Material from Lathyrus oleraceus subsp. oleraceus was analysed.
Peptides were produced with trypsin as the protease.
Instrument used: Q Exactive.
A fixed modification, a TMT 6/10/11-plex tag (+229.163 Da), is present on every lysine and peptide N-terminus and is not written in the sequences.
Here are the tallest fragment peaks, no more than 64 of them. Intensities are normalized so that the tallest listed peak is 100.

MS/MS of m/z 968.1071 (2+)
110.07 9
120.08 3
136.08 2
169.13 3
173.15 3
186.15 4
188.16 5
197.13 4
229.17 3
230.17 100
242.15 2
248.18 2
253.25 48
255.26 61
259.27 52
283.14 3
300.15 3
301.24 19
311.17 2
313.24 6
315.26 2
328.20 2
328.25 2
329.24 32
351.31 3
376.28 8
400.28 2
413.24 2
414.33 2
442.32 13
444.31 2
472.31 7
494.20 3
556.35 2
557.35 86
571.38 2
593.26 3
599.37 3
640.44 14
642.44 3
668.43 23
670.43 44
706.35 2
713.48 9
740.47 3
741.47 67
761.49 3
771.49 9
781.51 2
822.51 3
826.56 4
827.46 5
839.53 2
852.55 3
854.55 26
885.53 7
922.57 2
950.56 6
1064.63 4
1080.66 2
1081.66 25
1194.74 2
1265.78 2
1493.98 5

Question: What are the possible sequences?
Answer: VLDLAIPVNKPGQL (confidence 99%)

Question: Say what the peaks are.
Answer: 169.13 is internal-PV-CO | 197.13 is internal-PV | 230.17 is whole tag | 242.15 is y2-H2O | 283.14 is internal-PGQ | 300.15 is y3-NH3 | 301.24 is a1 | 311.17 is internal-PVN | 329.24 is b1 | 413.24 is internal-LDLA | 414.33 is a2 | 442.32 is b2 | 444.31 is internal-NK-CO | 472.31 is internal-NK | 557.35 is b3 | 571.38 is internal-VNK | 642.44 is a4 | 668.43 is internal-PVNK | 670.43 is b4 | 713.48 is a5 | 741.47 is b5 | 761.49 is b10²⁺ | 771.49 is y5 | 822.51 is internal-PVNKPG | 826.56 is a6 | 854.55 is b6 | 885.53 is y6 | 1064.63 is y8-NH3 | 1081.66 is y8 | 1194.74 is y9 | 1265.78 is y10

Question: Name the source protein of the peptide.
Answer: Provicilin (P02854, Pisum sativum), residues 133 to 146; the same sequence is also encoded elsewhere (other genes: 6).

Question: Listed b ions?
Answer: b1, b2, b3, b4, b5, b6 and b10.

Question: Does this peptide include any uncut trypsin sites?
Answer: It has none.